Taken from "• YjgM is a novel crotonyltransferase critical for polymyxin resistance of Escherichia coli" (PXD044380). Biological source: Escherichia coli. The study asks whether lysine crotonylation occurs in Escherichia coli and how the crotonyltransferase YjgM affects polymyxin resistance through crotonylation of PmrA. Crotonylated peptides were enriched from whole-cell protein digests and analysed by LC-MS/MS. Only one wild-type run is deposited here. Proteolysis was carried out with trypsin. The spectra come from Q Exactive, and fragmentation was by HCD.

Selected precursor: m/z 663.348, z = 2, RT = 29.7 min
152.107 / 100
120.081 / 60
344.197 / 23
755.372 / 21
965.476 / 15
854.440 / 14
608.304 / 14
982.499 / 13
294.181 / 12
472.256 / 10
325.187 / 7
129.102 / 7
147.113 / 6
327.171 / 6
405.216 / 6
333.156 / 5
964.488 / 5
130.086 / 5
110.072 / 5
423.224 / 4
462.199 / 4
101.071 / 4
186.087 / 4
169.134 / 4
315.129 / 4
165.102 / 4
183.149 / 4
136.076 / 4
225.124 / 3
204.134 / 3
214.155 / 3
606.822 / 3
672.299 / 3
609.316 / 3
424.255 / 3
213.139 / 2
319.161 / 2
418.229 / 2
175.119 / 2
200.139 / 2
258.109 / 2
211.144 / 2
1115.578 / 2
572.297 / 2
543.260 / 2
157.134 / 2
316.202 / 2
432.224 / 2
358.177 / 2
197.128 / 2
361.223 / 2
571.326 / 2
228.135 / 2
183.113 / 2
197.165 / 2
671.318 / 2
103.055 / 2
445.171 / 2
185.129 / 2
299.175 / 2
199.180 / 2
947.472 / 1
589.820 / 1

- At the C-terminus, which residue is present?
  That is lysine (K).

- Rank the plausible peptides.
  FK[Crotonyl]QVFGQEFK
Probability correct: 0.99

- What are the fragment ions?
  - 101.071: imm. Q
- 120.081: imm. F
- 129.102: y1-H2O
- 130.086: y1-NH3
- 147.113: y1
- 186.087: int GQ
- 200.139: int QV-CO
- 228.135: int QV
- 258.109: int QE
- 294.181: y2
- 315.129: int GQE
- 316.202: a2
- 325.187: int K[Crotonyl]Q
- 327.171: b2-NH3
- 333.156: int FGQ
- 344.197: b2
- 405.216: y3-H2O
- 423.224: y3
- 424.255: int K[Crotonyl]QV
- 432.224: int QVFG
- 462.199: int FGQE
- 472.256: b3
- 571.326: b4
- 589.820: y9++
- 608.304: y5
- 755.372: y6
- 854.440: y7
- 964.488: y8-H2O
- 965.476: y8-NH3
- 982.499: y8